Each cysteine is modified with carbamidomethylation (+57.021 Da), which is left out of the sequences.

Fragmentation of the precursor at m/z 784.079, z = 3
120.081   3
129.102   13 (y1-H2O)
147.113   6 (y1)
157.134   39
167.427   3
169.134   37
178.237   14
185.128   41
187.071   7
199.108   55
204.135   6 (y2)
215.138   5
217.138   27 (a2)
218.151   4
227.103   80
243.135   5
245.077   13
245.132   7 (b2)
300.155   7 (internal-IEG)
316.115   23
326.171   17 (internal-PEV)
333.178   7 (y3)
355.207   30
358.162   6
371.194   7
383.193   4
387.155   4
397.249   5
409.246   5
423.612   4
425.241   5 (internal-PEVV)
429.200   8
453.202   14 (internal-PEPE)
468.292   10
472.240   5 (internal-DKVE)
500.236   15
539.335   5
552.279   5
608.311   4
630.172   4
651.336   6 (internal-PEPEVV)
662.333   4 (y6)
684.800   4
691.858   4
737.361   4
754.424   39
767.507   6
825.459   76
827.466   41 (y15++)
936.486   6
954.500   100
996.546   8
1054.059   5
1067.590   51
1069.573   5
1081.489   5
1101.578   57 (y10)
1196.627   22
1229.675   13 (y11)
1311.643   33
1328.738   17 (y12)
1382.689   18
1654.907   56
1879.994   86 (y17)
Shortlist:
  LMPEPEPEVVKPDKVESIEGK: 99%
Formula: C104H172N24O35S | Calculated monoisotopic mass: 2349.2138 Da | Cleavages seen: 10 of 20 | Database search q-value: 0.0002 | Taxon: Trichoplusia ni | Measured neutral mass: 2349.215 Da | Stretches of unproven order: L1-M2, P3-E4, P5-E6, P7-V9, P12-V15, E16-I18

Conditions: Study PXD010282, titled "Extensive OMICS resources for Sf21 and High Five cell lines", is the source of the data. The study's record names Spodoptera frugiperda and Trichoplusia ni. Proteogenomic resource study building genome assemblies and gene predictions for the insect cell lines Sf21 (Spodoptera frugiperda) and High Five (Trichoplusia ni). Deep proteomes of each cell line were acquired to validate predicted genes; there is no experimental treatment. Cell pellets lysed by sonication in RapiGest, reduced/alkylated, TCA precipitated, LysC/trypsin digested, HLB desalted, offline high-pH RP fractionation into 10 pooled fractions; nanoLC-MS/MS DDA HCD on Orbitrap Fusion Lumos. Experimental condition: strain: High Five; material: cells; extract: tryptic peptides, high pH reversed-phase prefractionated; method: MaxQuant Andromeda peak list, HCD FTMS. Digestion of the proteins employed trypsin. Charge deconvolution was applied to those fragments whose charge was readable.